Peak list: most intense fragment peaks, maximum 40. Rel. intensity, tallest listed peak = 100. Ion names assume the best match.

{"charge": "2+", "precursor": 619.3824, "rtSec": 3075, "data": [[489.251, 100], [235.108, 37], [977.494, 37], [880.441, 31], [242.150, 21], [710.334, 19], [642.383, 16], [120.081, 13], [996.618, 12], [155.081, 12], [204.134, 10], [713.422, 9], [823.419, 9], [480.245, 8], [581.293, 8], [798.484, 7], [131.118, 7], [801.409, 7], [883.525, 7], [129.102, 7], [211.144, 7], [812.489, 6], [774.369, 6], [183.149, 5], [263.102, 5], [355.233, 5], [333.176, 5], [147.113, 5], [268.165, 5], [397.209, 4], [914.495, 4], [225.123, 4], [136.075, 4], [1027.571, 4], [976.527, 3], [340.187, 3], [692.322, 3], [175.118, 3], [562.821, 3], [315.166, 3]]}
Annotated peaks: y1 = 147.113; y2 = 333.176; y5 = 642.383; y6 = 713.422; y7 = 812.489; y8 = 883.525; y9 = 996.618; b2 = 242.150; b3 = 355.233; y1-H2O = 129.102; y2-H2O = 315.166; b2-NH3 = 225.123
Best candidate: LQLAVAPLVE(+57.02)K
How sure: 0.75
Competing matches: none close
Measured neutral mass: 1236.750 Da

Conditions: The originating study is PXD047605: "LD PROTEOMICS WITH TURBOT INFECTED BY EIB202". Source organism: Scophthalmus maximus. Sample details: material: liver lipid droplets; time: 48 hours post-injection; treatment: PBS injection (control). Digestion: trypsin. Spectra were acquired by HCD fragmentation; the instrument was Q Exactive HF.